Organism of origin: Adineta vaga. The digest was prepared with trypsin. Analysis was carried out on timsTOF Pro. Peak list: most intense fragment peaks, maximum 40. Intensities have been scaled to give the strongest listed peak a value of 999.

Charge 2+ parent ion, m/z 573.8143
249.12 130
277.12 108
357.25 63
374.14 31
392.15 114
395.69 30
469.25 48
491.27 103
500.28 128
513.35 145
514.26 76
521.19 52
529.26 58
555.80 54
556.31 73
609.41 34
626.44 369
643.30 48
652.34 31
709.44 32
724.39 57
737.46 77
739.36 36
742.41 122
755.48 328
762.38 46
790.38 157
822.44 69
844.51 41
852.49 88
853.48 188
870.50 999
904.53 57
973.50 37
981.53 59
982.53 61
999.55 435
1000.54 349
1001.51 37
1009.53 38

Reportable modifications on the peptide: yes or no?
No modification to report.

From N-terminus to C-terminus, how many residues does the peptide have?
Its length is 9 residues.

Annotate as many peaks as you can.
mz,ion
357.25,y3
513.35,y4
626.44,y5
755.48,y6
870.50,y7
999.55,y8
500.28,y8^2+
277.12,b2
392.15,b3
521.19,b4
790.38,b6
395.69,b6^2+
609.41,y5-NH3
737.46,y6-H2O
852.49,y7-H2O
853.48,y7-NH3
981.53,y8-H2O
491.27,y8-H2O^2+
374.14,b3-H2O
249.12,a2
762.38,a6
514.26,internal DELR
982.53,y8-H2O isotope

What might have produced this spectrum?
FEDELRPLK - almost certain